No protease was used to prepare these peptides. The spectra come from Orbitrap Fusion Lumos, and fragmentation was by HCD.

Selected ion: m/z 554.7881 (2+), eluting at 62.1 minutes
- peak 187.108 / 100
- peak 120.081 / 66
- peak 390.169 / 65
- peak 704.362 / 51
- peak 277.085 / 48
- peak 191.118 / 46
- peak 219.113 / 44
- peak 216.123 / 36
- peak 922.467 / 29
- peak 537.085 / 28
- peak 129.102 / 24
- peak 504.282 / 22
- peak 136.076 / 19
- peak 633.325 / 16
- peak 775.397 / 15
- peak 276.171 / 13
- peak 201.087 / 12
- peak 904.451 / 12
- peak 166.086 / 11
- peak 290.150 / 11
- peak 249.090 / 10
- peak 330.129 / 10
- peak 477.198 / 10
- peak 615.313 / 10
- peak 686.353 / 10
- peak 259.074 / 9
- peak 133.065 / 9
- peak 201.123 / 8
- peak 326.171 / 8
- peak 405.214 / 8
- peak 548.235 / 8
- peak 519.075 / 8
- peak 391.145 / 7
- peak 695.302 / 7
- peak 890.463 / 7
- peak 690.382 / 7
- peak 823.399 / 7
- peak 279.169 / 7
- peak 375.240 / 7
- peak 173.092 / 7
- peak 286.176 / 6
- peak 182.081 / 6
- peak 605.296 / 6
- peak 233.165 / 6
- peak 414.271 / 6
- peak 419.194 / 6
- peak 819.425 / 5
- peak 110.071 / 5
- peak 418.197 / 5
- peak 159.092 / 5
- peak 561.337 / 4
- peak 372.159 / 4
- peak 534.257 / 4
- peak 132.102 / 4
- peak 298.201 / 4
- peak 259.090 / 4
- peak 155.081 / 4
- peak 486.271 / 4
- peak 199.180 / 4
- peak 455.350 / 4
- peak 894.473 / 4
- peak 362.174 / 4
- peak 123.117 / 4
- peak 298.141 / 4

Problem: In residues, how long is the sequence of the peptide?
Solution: Number of residues: 10.

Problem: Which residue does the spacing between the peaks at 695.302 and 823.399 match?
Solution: The difference is 128.097, which corresponds to lysine (K), residue mass 128.095.

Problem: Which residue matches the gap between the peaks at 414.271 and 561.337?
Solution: The peaks are 147.066 apart, matching phenylalanine (F) with residue mass 147.068.

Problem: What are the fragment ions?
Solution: y2 187.11; y3 286.18; y4 414.27; y5 561.34; y6 690.38; y7 819.43; y8 890.46; b2 219.11; b3 290.15; b4 419.19; b5 548.24; b6 695.30; b7 823.40; b8 922.47; b8-H2O 904.45; a2 191.12; a8 894.47; internal AEE 330.13; internal FKV 375.24; internal EFK 405.21; internal AEEF 477.20; internal EFKV 504.28; internal EEFK 534.26; imm(F) 120.08

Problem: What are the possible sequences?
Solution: FAAEEFKVPA - 99%

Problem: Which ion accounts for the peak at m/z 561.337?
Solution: The ion at m/z 561.337 is y5, corresponding to the last 5 residues (FKVPA), charge 1+.

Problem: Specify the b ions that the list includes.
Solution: b2, b3, b4, b5, b6, b7 and b8.